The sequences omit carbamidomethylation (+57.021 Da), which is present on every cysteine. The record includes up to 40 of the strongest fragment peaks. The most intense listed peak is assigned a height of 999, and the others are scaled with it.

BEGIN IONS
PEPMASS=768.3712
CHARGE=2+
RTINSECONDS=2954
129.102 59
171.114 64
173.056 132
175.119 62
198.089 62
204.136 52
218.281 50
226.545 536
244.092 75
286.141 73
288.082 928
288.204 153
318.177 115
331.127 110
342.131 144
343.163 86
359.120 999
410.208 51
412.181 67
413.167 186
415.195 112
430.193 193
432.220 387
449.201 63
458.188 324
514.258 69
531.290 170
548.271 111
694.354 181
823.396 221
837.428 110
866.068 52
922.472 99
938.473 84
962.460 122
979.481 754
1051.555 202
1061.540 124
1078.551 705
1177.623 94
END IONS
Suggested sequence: DGDAVVGVEYVNNGK
Confidence in the match: almost certain, 99%
Modifications: none
Calculated monoisotopic mass: 1534.7264 Da
Explained intensity: 76%
Cleavages seen: 12 of 14
Source protein: fumarate reductase (NADH) (FOMPIDRAFT_1025451, S8FCR1)
Residues: 165-179
Observed mass: 1534.728 Da
Residues the ladder does not order: D1-G2, G14-K15
Labelled peaks: 129.102 is y1-18, 171.114 is int. AV, 173.056 is b2, 204.136 is y2, 244.092 is int. GDA, 286.141 is int. DAV, 288.082 is b3, 318.177 is y3, 331.127 is a4, 343.163 is int. GDAV, 359.120 is b4, 415.195 is y4-17, 430.193 is a5, 432.220 is y4, 449.201 is int. GVEY, 458.188 is b5, 514.258 is y5-17, 531.290 is y5, 694.354 is y6, 823.396 is y7, 922.472 is y8, 962.460 is y9-17, 979.481 is y9, 1078.551 is y10, 1177.623 is y11

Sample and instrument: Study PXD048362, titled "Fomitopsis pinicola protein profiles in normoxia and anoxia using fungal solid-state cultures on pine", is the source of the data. Species of origin: Fomitopsis pinicola. The proteins underwent trypsin digestion. The experiment used Orbitrap Exploris 480 as its mass spectrometer.